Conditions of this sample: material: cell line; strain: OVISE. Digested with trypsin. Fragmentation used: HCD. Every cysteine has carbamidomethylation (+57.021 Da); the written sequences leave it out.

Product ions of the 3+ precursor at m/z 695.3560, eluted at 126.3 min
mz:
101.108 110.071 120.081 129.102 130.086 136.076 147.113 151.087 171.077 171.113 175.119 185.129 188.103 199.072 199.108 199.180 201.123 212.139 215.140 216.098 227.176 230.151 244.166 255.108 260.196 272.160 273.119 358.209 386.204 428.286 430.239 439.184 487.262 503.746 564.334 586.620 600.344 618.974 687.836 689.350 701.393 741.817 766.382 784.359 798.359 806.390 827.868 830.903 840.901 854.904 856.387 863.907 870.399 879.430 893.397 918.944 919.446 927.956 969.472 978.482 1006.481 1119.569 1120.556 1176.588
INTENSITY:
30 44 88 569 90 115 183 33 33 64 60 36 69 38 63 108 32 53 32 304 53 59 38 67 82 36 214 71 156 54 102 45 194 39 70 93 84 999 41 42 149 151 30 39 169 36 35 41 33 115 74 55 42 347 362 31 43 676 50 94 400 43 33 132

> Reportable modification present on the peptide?
No, there is none to report.

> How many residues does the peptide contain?
Number of residues: 18.

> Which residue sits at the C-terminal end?
K (lysine).

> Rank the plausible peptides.
KTPPEDCEGPFRPAEILK (near certain)

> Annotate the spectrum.
101.108 → a1
120.081 → Imm-F
129.102 → y1-H2O
130.086 → y1-NH3
147.113 → y1
212.139 → b2-H2O
230.151 → b2
260.196 → y2
439.184 → int PPED
564.334 → y10++
586.620 → y15+++
618.974 → y16+++
689.350 → parent-H2O+++
766.382 → y13++
830.903 → y14++
856.387 → b15++
879.430 → y15++
918.944 → y16-H2O++
919.446 → y16-NH3++
927.956 → y16++
969.472 → b17++
978.482 → y17++